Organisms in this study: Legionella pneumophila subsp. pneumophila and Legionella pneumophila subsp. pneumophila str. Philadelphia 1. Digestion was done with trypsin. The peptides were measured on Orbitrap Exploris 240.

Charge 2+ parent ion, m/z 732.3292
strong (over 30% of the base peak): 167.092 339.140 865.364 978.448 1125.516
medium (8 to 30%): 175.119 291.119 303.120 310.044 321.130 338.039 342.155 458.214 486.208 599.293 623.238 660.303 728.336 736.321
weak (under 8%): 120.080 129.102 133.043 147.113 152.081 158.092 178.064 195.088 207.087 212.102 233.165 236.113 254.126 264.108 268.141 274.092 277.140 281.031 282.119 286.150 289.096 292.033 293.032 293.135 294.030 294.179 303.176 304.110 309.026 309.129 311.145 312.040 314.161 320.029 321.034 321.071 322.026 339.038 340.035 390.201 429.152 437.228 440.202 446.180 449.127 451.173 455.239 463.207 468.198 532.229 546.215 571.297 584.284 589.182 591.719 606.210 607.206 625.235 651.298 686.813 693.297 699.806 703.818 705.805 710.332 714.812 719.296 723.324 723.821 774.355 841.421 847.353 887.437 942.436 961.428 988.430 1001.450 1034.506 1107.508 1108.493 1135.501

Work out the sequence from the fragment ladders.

The precursor is at m/z 732.3292, its charge is 2+, and its neutral mass is 1462.644 Da.

The y series is read from the C-terminus and starts from water plus a proton (19.018):
y1 175.119: +156.101 = R
y2 303.176: +128.057 = Q
y3 463.207: +160.031 = C(+57.02)
y4 623.238: +160.031 = C(+57.02)
y5 736.321: +113.083 = L/I
y6 865.364: +129.043 = E
y7 978.448: +113.084 = L/I
y8 1125.516: +147.068 = F
From the final y ion to the whole peptide (MH+): 338.14 = an unread stretch

The b ladder begins at 1.007 (a proton) and is read from the N-terminus:
b(n) 339.140: +338.133 = an unread stretch
b(n) 486.208: +147.068 = F
b(n) 599.293: +113.085 = L/I
b(n) 728.336: +129.043 = E
b(n) 841.421: +113.085 = L/I
b(n) 1001.450: +160.029 = C(+57.02)
From the end of the b ladder to the whole peptide (MH+, less water): 444.19 = an unread stretch

Result: (338.133 Da)FLELC[Carbamidomethyl]C[Carbamidomethyl]QR, incomplete where a mass is shown. L = Leu or Ile.

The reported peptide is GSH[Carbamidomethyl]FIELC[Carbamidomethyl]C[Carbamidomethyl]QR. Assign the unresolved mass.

GSH[Carbamidomethyl] accounts for the 338.133 gap (calc. 338.134).
Calculated mass 1462.645 Da; observed 1462.644 Da.

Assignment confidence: 90%
Explained peaks:
175.119 y1
303.176 y2
463.207 y3
623.238 y4
736.321 y5
865.364 y6
978.448 y7
1125.516 y8
660.303 y9 2+
703.818 y10 2+
339.140 b3
486.208 b4
599.293 b5
728.336 b6
841.421 b7
1001.450 b8
158.092 y1-NH3
286.150 y2-NH3
446.180 y3-NH3
606.210 y4-NH3
719.296 y5-NH3
847.353 y6-H2O
961.428 y7-NH3
1107.508 y8-H2O
1108.493 y8-NH3
651.298 y9-H2O 2+
321.130 b3-H2O
468.198 b4-H2O
311.145 a3
458.214 a4
571.297 a5
723.324 parent-H2O 2+
723.821 parent-NH3 2+
254.126 internal SH[Carbamidomethyl]-CO
264.108 internal SH[Carbamidomethyl]-H2O
282.119 internal SH[Carbamidomethyl]
289.096 internal C[Carbamidomethyl]Q
314.161 internal H[Carbamidomethyl]F-CO
342.155 internal H[Carbamidomethyl]F
390.201 internal FIE
449.127 internal C[Carbamidomethyl]C[Carbamidomethyl]Q
455.239 internal H[Carbamidomethyl]FI
584.284 internal H[Carbamidomethyl]FIE
120.080 immonium F
133.043 immonium C(cam)